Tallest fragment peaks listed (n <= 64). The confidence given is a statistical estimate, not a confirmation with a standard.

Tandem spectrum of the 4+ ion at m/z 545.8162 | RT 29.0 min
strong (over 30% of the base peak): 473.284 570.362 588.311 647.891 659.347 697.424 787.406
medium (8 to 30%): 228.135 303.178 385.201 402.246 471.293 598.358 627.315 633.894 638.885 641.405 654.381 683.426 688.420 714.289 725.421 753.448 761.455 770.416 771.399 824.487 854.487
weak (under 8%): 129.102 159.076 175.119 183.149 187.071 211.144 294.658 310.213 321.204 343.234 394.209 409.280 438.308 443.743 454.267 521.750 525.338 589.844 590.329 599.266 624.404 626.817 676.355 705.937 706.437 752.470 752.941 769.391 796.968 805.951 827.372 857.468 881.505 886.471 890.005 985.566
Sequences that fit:
* KTLQVAESKPLVVQADAVQR - confident
Mods: none
Formula: C95H166N28O30
Calculated mass: 2179.2325 Da
Share of listed intensity explained: 80%
Explained peaks: 647.891 b12++; 659.347 y6; 588.311 y5; 697.424 b13++; 473.284 y4; 570.362 b5; 787.406 y7; 402.246 y3; 761.455 b14++; 598.358 b11++; 303.178 y2; 385.201 y7-H2O++; 641.405 b6; 471.293 b4; 638.885 b12-H2O++; 854.487 b16++; 228.135 int. QV; 753.448 b14-NH3++ isotope; 688.420 b13-H2O++; 310.213 int. PLV; 394.209 y7++; 175.119 y1; 857.468 b8; 438.308 int. KPLV; 890.005 b17++; 211.144 int. PL; 752.941 b14-NH3++; 183.149 int. PL-CO; 805.951 y15++; 187.071 int. AD; 321.204 b6++; 985.566 b9; 443.743 y8++; 454.267 b4-NH3; 343.234 b3; 294.658 y5++; 769.391 y7-H2O; 796.968 b15++; 886.471 y8; 159.076 int. AD-CO; 409.280 int. PLVV; 589.844 b11-NH3++

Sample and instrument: Sample details: run type: standard. Fragmentation: HCD. The sample consists of synthetic peptides.